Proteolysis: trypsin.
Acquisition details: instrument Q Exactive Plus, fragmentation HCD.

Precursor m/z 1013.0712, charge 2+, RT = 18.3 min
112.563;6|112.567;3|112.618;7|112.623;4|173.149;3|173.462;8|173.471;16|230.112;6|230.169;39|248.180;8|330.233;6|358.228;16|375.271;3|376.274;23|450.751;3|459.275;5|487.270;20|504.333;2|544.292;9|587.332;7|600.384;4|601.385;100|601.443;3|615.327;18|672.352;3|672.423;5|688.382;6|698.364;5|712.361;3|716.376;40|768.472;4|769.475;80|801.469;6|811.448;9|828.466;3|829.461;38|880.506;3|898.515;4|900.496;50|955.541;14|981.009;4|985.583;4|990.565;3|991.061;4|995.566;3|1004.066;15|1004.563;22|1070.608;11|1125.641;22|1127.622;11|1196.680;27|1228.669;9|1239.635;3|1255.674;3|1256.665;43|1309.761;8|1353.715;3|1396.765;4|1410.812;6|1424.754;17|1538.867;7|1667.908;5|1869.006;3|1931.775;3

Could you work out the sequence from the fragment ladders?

The 2+ precursor at m/z 1013.0712 corresponds to a neutral mass of 2024.128 Da.

Reading the y ions from the C-terminus, with water plus a proton (19.018) as the start:
y1 376.274: +357.256 = K(+229.16)
y2 504.333: +128.059 = Q
y3 601.385: +97.052 = P
y4 672.423: +71.038 = A
y5 769.475: +97.052 = P
y6 898.515: +129.040 = E
y7 955.541: +57.026 = G
y9 1125.641: +170.100 = a gap that fits A + V, or G + L/I (order open)
y10 1196.680: +71.039 = A
y11 1309.761: +113.081 = L/I
y12 1410.812: +101.051 = T
y? 1538.867: +128.055 = a gap that fits Q, or A + G (order open)
y? 1667.908: +129.041 = E
Between the last y ion and the whole peptide (MH+): 357.23 = Q with the terminal +229.16

b series, read from the N-terminus, starting from a proton (1.007):
b1 358.228: +357.221 = Q with the terminal +229.16
b2 487.270: +129.042 = E
b3 544.292: +57.022 = G
b4 615.327: +71.035 = A
b5 716.376: +101.049 = T
b6 829.461: +113.085 = L/I
b7 900.496: +71.035 = A
b9 1070.608: +170.112 = a gap that fits A + V, or G + L/I (order open)
b10 1127.622: +57.014 = G
b11 1256.665: +129.043 = E
b12 1353.715: +97.050 = P
b13 1424.754: +71.039 = A
Gap from the last b ion to MH+ - H2O: 582.37 = a gap that this step does not resolve

The steps fix [TMT6plex]-QEGATLA(170.112 Da)GEPAPQK[TMT6plex], where a mass stands for residues that they leave open. Any L could be I.

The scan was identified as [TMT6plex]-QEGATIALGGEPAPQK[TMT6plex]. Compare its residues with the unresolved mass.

The gap of 170.112 is LG, calculated 170.106.
Whole peptide: calculated 2024.131 Da, measured 2024.128.

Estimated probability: 0.99
What each peak is: 376.274 y1, 504.333 y2, 601.385 y3, 672.423 y4, 769.475 y5, 898.515 y6, 955.541 y7, 1125.641 y9, 1196.680 y10, 1309.761 y11, 1410.812 y12, 1538.867 y14, 1667.908 y15, 358.228 b1, 487.270 b2, 544.292 b3, 615.327 b4, 716.376 b5, 829.461 b6, 900.496 b7, 1070.608 b9, 1127.622 b10, 1256.665 b11, 1353.715 b12, 1424.754 b13, 880.506 y6-H2O, 698.364 b5-H2O, 811.448 b6-H2O, 995.566 b8-H2O, 1239.635 b11-NH3, 330.233 a1, 459.275 a2, 587.332 a4, 688.382 a5, 801.469 a6, 1228.669 a11, 1396.765 a13, 1004.066 precursor-H2O²⁺, 1004.563 precursor-NH3²⁺, 230.112 GAT internal, 230.169 cleaved tag